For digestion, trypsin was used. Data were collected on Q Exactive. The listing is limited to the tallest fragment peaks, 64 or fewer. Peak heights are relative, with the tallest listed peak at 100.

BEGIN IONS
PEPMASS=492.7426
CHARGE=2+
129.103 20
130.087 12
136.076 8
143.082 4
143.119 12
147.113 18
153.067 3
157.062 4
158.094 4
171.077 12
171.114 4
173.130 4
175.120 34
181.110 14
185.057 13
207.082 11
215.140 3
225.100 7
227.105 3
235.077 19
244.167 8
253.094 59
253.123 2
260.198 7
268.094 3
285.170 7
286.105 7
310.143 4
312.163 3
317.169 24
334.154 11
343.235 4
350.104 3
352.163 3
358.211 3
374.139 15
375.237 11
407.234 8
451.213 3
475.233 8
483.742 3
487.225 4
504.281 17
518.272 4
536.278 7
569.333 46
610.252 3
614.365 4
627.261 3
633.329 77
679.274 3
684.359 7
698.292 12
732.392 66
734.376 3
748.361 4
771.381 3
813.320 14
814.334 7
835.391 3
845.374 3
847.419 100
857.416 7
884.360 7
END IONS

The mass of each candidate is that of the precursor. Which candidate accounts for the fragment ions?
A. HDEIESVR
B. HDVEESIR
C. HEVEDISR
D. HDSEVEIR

B, namely HDVEESIR.

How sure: 99%
What each peak is: y1-NH3 = 158.094; y1 = 175.120; a2 = 225.100; b2 = 253.094; y5++ = 317.169; b3-H2O = 334.154; b3 = 352.163; y3-NH3 = 358.211; y3 = 375.237; precursor-H2O++ = 483.742; y4 = 504.281; b5 = 610.252; y5 = 633.329; b6-H2O = 679.274; y6 = 732.392; y7 = 847.419